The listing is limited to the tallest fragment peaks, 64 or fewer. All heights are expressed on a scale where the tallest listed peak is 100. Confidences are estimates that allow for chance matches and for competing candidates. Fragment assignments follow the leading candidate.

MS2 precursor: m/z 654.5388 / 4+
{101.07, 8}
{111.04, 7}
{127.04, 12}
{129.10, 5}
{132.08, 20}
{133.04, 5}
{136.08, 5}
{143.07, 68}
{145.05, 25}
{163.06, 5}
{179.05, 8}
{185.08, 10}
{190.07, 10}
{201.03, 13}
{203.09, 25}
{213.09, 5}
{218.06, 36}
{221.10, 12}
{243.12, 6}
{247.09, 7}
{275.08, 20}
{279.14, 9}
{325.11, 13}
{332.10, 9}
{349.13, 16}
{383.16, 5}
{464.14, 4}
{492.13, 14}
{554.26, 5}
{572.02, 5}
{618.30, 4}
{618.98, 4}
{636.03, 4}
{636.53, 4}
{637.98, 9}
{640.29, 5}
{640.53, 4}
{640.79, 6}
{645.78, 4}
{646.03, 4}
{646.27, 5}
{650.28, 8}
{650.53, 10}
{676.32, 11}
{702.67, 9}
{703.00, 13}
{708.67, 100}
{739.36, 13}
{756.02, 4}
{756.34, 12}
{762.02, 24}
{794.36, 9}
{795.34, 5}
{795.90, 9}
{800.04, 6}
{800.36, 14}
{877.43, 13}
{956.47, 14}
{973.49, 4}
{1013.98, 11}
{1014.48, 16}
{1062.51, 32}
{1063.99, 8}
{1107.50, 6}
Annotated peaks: 101.07 immonium Q; 133.04 immonium C(cam); 136.08 immonium Y; 179.05 y1; 190.07 a2; 213.09 internal PD; 218.06 b2; 247.09 internal C(+57.02)N-CO; 275.08 internal C(+57.02)N; 332.10 b3; 464.14 a4; 492.13 b4; 554.26 y9++; 618.30 y10++; 618.98 y15+++; 637.98 y16+++; 650.28 prec-NH3++++; 650.53 prec-NH3++++ isotope; 676.32 y17+++; 708.67 y18+++; 739.36 y12++; 762.02 y19+++; 795.90 y13++; 800.04 y20+++; 877.43 y14++; 956.47 y16++; 1013.98 y17++; 1014.48 y17++ isotope; 1062.51 y18++; 1107.50 y9
Suggested sequence: GC(+57.02)NC(+57.02)PDGTYLNQKGEC(+57.02)VRKAQC(+57.02)
P(correct): 99%
Not ruled out: none in contention
Chemical formula: C103H167N35O37S4 | Precursor error: +4.4 ppm | Bonds covered: 12 of 21 | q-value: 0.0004 | Source protein: Mucin-6 (MUC6, Q6W4X9) | Residues: 700-721 | Residues whose order the peaks leave open: G1-C2, N11-Q12, G14-Q21

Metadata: The sample originates from Homo sapiens. Sample details: genotype: wild type. Note that the peptides were measured with no protease digestion. The experiment used Orbitrap Exploris 480 as its mass spectrometer.